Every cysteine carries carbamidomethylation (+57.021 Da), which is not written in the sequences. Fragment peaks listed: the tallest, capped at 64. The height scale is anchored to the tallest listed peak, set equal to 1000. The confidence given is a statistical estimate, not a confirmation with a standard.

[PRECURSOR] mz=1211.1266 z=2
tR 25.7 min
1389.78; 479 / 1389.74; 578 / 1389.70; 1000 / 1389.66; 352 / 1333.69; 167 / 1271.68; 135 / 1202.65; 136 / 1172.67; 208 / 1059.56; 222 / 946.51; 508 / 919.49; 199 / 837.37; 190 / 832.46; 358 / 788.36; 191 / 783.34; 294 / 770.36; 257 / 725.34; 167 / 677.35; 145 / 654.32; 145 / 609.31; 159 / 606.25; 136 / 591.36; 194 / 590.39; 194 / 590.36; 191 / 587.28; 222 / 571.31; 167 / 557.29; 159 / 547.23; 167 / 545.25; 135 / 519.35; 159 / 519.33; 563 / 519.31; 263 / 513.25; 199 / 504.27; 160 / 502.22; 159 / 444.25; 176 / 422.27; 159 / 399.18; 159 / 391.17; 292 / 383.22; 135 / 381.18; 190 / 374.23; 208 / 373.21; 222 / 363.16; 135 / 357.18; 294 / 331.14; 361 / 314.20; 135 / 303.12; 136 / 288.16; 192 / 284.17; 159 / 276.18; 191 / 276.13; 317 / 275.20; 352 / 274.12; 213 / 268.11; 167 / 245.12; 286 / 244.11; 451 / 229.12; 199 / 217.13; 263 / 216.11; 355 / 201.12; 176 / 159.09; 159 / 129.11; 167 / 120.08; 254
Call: GWFQSSLLIGCILNNQAPFKK
Match probability: 50%
Could also be: GWFQSSLLLGCILNNQAPFKK 50%
Neutral mass: 2420.239 Da
Ions assigned for the first candidate:
275.20  y2 +KK
422.27  y3 +F
519.33  y4 +P
590.36  y5 +A
832.46  y7 +NQ
946.51  y8 +N
1172.67  y10 +IL
1389.74  y12 +GC
244.11  b2 +GW
391.17  b3 +F
606.25  b5 +QS
788.36  b7-H2O
1202.65  precursor-NH3++
363.16  FQS internal
120.08  immonium F
159.09  immonium W

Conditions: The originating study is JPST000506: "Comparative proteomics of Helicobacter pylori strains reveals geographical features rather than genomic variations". Experimental condition: organism: Helicobacter pylori. Protein digestion was performed with trypsin.